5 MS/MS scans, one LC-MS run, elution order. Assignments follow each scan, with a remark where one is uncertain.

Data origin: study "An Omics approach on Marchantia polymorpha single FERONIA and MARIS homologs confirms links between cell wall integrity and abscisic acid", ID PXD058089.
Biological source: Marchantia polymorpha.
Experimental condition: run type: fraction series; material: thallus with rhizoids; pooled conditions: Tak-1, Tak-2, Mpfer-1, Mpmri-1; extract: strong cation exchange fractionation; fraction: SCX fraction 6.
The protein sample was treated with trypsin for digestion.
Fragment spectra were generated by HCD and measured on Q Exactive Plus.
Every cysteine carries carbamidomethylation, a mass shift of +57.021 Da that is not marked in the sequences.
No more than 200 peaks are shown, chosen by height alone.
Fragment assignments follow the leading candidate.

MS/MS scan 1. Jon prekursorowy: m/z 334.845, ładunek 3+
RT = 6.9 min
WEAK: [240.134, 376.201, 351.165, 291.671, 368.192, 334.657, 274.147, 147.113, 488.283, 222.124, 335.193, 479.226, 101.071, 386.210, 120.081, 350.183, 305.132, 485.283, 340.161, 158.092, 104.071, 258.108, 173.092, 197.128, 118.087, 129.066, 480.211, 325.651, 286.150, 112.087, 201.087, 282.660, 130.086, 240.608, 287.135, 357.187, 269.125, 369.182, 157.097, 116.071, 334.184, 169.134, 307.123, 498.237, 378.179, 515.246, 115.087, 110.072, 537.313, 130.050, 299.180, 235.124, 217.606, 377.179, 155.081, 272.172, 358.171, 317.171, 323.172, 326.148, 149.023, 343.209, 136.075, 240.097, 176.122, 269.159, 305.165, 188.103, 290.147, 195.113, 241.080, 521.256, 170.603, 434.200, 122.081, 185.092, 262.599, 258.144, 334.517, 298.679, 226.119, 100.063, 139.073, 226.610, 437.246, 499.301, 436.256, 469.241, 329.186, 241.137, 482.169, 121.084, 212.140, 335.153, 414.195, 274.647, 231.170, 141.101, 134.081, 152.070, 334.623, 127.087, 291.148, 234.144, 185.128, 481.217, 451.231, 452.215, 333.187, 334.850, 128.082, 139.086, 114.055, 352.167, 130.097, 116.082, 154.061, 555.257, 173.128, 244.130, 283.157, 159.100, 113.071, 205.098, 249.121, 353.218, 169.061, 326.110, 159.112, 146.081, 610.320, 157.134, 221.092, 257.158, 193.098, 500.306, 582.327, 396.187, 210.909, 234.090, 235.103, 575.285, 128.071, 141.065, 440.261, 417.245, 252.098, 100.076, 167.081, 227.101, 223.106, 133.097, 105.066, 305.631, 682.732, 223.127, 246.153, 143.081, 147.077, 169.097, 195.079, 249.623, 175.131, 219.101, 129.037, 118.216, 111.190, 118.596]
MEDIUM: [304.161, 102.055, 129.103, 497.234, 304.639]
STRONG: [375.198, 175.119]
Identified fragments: 175.119 [y1], 304.161 [y2], 375.198 [y3], 188.103 [y3^2+], 488.283 [y4], 437.246 [y7^2+], 258.144 [b2], 515.246 [b4], 158.092 [y1-17], 286.150 [y2-18], 287.135 [y2-17], 357.187 [y3-18], 358.171 [y3-17], 240.134 [b2-18], 368.192 [b3-18], 185.092 [b3-17^2+], 497.234 [b4-18], 249.121 [b4-18^2+], 610.320 [b5-18], 102.055 [a1], 157.134 [LA-28 internal], 173.092 [AE-28 internal], 185.128 [LA internal], 201.087 [AE internal], 240.097 [QE-18 internal], 258.108 [QE internal], 101.071 [Q immonium], 112.087 [R-17 immonium], 176.122 [y1 iso1], 241.137 [b2-18 iso1], 305.165 [y2 iso1], 376.201 [y3 iso1], 498.237 [b4-18 iso1]
Top candidate: EKQELAER
Match probability: 0.99
Mods: none
Observed mass: 1001.513 Da

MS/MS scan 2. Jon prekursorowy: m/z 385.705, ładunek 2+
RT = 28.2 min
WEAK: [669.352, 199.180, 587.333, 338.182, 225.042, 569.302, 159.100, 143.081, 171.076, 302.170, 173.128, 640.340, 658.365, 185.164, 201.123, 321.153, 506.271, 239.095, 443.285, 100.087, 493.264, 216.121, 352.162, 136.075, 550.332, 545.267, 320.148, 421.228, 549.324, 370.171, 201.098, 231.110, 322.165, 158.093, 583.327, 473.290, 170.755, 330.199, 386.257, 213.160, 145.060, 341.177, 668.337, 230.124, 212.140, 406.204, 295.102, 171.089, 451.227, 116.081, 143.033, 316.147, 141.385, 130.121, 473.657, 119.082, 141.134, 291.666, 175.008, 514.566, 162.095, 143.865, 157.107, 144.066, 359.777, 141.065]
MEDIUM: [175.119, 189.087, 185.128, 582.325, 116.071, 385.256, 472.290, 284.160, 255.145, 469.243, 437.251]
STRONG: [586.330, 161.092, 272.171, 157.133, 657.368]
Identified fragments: no assignments
Top candidate: no reliable match
Observed mass: 769.395 Da

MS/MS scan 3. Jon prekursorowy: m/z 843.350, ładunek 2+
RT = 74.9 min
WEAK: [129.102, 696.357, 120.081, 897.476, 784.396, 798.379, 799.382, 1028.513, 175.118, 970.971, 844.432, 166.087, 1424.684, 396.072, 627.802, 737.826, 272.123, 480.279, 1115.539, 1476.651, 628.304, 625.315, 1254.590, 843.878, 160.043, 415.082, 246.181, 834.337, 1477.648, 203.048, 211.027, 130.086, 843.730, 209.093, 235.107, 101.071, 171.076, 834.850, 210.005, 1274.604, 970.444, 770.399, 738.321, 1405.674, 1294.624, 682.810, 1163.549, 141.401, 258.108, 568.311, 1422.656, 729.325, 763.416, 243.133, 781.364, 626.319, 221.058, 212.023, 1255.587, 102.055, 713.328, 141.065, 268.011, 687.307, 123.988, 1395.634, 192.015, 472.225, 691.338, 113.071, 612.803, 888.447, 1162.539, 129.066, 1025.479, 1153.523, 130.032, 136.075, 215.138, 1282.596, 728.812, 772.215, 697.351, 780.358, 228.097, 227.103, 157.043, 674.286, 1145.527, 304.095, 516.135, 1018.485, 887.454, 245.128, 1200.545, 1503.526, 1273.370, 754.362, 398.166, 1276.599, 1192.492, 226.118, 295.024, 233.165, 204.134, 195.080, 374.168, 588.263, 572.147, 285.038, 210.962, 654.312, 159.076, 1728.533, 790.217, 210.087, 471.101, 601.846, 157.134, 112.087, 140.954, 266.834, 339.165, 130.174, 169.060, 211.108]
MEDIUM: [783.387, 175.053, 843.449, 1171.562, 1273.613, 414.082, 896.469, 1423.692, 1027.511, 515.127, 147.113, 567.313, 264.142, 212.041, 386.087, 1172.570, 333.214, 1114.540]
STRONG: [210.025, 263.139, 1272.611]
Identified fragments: no assignments
Top candidate: unassigned
Observed mass: 1684.685 Da

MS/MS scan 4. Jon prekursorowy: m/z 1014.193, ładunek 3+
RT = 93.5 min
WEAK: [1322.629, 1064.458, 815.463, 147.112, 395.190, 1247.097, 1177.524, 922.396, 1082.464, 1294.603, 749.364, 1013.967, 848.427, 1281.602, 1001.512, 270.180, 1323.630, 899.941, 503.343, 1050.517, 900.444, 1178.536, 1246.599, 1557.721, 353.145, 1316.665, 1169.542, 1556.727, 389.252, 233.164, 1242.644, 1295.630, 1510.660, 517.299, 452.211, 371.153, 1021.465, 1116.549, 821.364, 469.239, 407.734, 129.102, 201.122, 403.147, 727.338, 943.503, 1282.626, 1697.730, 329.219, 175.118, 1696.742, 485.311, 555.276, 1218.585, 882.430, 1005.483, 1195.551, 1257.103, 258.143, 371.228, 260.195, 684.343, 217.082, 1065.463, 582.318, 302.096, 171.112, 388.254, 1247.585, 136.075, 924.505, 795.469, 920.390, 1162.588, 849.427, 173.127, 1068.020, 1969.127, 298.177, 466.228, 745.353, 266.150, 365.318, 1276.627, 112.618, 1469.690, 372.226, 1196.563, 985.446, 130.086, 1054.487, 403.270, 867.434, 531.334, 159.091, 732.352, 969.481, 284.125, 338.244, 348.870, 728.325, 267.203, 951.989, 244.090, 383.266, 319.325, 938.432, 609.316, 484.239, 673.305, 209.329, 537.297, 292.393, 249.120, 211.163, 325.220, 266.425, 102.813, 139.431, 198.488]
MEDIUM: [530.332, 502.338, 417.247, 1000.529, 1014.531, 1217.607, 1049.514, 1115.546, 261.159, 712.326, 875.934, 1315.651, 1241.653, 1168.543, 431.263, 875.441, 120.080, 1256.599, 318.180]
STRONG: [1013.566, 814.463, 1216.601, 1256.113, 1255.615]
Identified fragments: no assignments
Top candidate: unassigned
Observed mass: 3039.557 Da

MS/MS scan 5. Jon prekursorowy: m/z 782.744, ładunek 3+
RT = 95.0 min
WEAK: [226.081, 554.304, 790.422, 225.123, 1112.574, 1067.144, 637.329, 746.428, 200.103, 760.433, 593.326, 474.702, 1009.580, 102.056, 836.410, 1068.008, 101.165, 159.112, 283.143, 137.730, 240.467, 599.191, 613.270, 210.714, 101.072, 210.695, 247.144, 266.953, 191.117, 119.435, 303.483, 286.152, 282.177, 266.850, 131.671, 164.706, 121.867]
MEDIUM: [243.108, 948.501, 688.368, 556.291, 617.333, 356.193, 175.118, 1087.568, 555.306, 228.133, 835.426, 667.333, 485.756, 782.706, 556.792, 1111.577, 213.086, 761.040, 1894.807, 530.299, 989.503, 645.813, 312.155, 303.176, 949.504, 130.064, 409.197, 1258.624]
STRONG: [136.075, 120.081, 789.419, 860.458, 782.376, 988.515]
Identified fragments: no assignments
Top candidate: no confident match
Observed mass: 2345.210 Da